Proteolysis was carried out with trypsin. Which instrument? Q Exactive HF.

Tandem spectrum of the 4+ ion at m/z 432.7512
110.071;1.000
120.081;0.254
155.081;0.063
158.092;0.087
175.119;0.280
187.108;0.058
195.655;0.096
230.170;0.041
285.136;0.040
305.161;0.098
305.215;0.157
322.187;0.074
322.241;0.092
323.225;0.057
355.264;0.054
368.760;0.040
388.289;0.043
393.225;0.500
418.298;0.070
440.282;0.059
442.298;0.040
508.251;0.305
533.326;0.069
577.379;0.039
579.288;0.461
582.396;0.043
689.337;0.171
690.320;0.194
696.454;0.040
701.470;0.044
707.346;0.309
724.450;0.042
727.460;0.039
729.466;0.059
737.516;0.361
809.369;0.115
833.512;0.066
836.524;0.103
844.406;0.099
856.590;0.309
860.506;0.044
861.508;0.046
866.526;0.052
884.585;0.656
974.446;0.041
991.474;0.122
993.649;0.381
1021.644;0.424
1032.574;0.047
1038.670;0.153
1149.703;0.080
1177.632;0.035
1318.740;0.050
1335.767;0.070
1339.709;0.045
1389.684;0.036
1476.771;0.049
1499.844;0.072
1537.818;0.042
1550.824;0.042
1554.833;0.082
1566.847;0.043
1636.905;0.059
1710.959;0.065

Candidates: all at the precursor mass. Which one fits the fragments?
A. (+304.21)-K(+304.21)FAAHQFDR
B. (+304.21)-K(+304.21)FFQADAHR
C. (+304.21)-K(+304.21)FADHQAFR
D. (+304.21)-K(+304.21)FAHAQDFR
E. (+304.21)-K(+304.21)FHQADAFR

Choose E, (+304.21)-K(+304.21)FHQADAFR. Matched b and y ions by option: 5 for A, 5 for B, 8 for C, 6 for D and 13 for E.

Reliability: 0.99
Peak annotations: 110.071 (immonium H) | 120.081 (immonium F) | 158.092 (y1-17) | 175.119 (y1) | 285.136 (int FH) | 305.161 (y2-17) | 305.215 (tag ion) | 322.187 (y2) | 393.225 (y3) | 508.251 (y4) | 579.288 (y5) | 689.337 (y6-18) | 690.320 (y6-17) | 707.346 (y6) | 737.516 (b1) | 844.406 (y7) | 856.590 (a2) | 884.585 (b2) | 974.446 (y8-17) | 991.474 (y8) | 993.649 (a3) | 1021.644 (b3) | 1149.703 (b4) | 1318.740 (b6-17) | 1335.767 (b6)